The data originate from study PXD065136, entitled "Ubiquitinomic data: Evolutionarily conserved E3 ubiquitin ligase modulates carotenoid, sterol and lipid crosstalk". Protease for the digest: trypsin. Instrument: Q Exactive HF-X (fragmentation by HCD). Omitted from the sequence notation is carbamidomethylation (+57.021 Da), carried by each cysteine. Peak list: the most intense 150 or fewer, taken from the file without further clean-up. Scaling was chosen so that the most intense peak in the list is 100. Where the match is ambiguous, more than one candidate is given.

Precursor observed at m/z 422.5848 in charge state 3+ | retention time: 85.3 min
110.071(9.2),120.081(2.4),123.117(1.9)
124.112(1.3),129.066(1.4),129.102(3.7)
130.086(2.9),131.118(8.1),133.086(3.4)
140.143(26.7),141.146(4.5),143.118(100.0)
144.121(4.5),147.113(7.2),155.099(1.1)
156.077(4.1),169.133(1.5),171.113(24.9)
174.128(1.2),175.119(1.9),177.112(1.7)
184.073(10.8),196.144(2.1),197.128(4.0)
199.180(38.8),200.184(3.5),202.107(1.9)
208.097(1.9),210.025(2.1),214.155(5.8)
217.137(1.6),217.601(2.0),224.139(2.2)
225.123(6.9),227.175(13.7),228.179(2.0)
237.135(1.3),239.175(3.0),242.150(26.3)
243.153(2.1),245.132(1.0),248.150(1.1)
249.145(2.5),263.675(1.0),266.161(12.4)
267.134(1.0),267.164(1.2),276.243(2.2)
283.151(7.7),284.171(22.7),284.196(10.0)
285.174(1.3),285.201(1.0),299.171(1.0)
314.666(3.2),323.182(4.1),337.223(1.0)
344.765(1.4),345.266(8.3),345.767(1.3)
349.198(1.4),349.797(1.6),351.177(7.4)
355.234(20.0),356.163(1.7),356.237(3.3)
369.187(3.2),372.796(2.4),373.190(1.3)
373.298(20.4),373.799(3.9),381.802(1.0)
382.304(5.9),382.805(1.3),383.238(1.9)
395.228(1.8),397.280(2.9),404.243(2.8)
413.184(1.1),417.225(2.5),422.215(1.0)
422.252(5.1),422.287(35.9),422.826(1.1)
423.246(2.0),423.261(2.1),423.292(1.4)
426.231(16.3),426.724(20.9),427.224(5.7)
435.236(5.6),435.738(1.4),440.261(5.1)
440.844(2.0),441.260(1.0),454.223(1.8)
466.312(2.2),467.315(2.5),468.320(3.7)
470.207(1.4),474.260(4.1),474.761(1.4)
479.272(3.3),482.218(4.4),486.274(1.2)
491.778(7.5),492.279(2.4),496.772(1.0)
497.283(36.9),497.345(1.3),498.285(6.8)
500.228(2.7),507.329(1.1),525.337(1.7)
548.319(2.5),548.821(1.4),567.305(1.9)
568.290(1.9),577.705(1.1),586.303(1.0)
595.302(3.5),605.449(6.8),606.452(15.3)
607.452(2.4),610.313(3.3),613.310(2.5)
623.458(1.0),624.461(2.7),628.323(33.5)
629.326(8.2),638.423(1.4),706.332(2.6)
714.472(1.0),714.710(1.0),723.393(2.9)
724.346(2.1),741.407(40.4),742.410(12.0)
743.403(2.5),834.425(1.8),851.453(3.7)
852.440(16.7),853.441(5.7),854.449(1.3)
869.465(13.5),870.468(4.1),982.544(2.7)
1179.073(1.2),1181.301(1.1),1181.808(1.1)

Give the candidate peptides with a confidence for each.
GLLLQLMGGVHK 99%

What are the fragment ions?
110.071 [imm(H)], 129.102 [y1-H2O], 130.086 [y1-NH3], 143.118 [a2], 144.121 [a2+i], 147.113 [y1], 171.113 [b2], 199.180 [int LL-CO], 200.184 [int LL-CO+i], 214.155 [int LQ-CO], 217.137 [int LM-CO], 227.175 [int LL], 228.179 [int LL+i], 237.135 [int VH], 242.150 [int LQ], 243.153 [int LQ+i], 245.132 [int LM], 249.145 [y5(2+)], 266.161 [y2-H2O], 267.164 [y2-H2O+i], 284.171 [y2], 284.196 [b3], 285.174 [y2+i], 285.201 [b3+i], 314.666 [y6(2+)], 351.177 [int GGVH], 355.234 [int LLQ], 356.237 [int LLQ+i], 373.190 [int QLM], 383.238 [y3], 397.280 [b4], 422.252 [y4-H2O], 426.724 [y8-NH3(2+)], 427.224 [y8-NH3(2+)+i], 435.236 [y8(2+)], 435.738 [y8(2+)+i], 440.261 [y4], 441.260 [y4+i], 468.320 [int LLLQ], 486.274 [int LQLM], 491.778 [y9(2+)], 492.279 [y9(2+)+i], 497.283 [y5], 497.345 [a5], 498.285 [y5+i], 507.329 [b5-H2O], 525.337 [b5], 548.319 [y10(2+)], 548.821 [y10(2+)+i], 628.323 [y6], 629.326 [y6+i], 638.423 [b6], 741.407 [y7], 742.410 [y7+i], 852.440 [y8-NH3], 853.441 [y8-NH3+i], 854.449 [y8-NH3+2i], 869.465 [y8], 870.468 [y8+i], 982.544 [y9]

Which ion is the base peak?
m/z 143.118 is a2: the first 2 residues (GL), charge 1+, minus CO.

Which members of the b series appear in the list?
b2, b3, b4, b5 and b6.